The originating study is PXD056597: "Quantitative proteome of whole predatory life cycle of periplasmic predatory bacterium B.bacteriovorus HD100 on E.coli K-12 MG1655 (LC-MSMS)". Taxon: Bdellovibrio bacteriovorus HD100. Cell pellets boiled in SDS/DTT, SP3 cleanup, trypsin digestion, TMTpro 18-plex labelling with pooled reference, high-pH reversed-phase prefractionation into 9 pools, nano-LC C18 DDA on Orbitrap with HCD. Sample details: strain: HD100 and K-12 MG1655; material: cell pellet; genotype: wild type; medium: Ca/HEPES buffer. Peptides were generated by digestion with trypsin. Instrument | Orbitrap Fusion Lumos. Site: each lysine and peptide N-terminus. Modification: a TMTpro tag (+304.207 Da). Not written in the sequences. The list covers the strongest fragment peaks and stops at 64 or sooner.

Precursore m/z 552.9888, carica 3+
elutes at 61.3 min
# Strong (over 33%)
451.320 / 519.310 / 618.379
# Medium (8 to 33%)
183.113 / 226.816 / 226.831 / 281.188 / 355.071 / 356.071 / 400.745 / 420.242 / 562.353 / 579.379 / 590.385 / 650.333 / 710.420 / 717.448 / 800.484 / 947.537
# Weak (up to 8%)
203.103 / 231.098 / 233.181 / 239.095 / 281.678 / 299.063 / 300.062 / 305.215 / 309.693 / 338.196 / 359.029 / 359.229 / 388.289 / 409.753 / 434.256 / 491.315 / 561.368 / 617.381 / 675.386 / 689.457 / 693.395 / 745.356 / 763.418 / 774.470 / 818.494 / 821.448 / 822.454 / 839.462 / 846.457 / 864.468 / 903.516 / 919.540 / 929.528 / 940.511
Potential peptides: {"DVVVTEMQK": "99%"}
Mods: only the fixed ones
Formula: C60[13C]14H127N13[15N]4O22S
Calculated mass: 1655.9413 Da
Precursor error: +1.9 ppm
Matched intensity: 74%
Cleavages seen: 8 of 8
Source protein: Uncharacterized protein (Bd0225, Q6MR73)
Location: 469-477
Taxon: Bdellovibrio bacteriovorus
Measured neutral mass: 1655.945 Da
Order taken from the database: none
Peak identities: 203.10 int TE-CO, 231.10 int TE, 281.68 y2-NH3++, 305.22 whole tag, 420.24 b1+, 451.32 y1+, 491.32 a2+, 519.31 b2+, 561.37 y2-H2O+, 562.35 y2-NH3+, 579.38 y2+, 590.39 a3+, 618.38 b3+, 689.46 a4+, 693.40 y3-NH3+, 710.42 y3+, 717.45 b4+, 800.48 b5-H2O+, 818.49 b5+, 821.45 y4-H2O+, 822.45 y4-H2O+ isotope, 839.46 y4+, 919.54 a6+, 929.53 b6-H2O+, 940.51 y5+, 947.54 b6+